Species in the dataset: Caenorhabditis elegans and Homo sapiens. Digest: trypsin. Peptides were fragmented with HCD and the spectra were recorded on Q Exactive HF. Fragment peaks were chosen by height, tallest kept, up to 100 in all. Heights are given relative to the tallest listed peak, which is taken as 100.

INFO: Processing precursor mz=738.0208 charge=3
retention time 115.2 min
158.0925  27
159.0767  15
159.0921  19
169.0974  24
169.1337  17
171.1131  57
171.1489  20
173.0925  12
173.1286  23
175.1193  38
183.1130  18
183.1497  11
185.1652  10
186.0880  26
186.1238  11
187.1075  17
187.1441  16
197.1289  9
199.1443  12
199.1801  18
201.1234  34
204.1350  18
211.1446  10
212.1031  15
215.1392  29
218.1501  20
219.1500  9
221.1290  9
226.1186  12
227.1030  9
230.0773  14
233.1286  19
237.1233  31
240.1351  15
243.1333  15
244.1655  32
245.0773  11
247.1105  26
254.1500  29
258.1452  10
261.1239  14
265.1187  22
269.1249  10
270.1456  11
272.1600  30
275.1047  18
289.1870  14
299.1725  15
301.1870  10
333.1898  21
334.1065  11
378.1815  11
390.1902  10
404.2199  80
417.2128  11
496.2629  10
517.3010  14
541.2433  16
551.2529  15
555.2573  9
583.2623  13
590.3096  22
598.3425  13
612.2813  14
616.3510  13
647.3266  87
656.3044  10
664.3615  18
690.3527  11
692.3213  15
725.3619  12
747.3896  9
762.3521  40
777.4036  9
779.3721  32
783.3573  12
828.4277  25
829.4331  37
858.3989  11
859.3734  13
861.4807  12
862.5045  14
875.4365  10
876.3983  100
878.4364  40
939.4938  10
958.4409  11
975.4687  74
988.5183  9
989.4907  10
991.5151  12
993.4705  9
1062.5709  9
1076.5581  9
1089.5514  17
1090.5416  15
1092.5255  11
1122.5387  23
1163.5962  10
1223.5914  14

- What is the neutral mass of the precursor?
  2211.041 Da, found by subtracting 1.00728 from the m/z and multiplying the difference by 3.

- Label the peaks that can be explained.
  175.12 → y1
333.19 → y3
404.22 → y4
590.31 → y5
647.33 → y6
762.35 → y7
876.40 → y8
975.47 → y9
1122.54 → y10
1223.59 → y11
171.11 → b2
272.16 → b3
875.44 → b9
158.09 → y1-NH3
859.37 → y8-NH3
958.44 → y9-NH3
254.15 → b3-H2O
417.21 → b4-H2O
858.40 → b9-NH3
244.17 → a3
269.12 → internal GPN
159.09 → immonium W

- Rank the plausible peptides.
  AVTYTGQGPNTFVNDGWASAR
Est. probability: 0.99
Alternatives: -